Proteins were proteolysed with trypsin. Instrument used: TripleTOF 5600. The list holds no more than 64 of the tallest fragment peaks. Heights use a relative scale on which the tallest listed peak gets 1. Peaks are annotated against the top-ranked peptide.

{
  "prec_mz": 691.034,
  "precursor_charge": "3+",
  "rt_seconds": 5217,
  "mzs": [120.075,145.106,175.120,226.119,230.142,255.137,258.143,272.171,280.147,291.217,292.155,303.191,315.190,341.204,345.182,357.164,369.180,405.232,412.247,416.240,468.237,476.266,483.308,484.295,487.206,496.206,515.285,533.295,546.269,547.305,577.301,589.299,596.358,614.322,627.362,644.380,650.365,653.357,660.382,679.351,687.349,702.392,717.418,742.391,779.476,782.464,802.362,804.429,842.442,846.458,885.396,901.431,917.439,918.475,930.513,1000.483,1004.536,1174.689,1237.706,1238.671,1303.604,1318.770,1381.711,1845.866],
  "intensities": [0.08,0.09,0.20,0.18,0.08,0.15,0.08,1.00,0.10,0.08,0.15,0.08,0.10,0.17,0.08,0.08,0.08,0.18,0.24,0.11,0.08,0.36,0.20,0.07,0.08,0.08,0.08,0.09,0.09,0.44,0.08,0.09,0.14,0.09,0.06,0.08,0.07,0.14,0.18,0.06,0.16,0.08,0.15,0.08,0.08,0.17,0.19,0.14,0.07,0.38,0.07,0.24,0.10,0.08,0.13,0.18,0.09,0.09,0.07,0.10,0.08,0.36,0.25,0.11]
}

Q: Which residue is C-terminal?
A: R, arginine.

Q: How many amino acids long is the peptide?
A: 18 residues.

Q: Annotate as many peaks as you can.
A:
175.120	y1
272.171	y2
687.349	y6
802.362	y7
901.431	y8
405.232	b2
476.266	b3
547.305	b4
660.382	b5
717.418	b6
846.458	b7
483.308	b4-CH4SO

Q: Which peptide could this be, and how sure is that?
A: (+144.10)-M(+15.99)LAAIGEPQVVDTQADPR (prob. 0.90)

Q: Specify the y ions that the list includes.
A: y1, y2, y6, y7 and y8.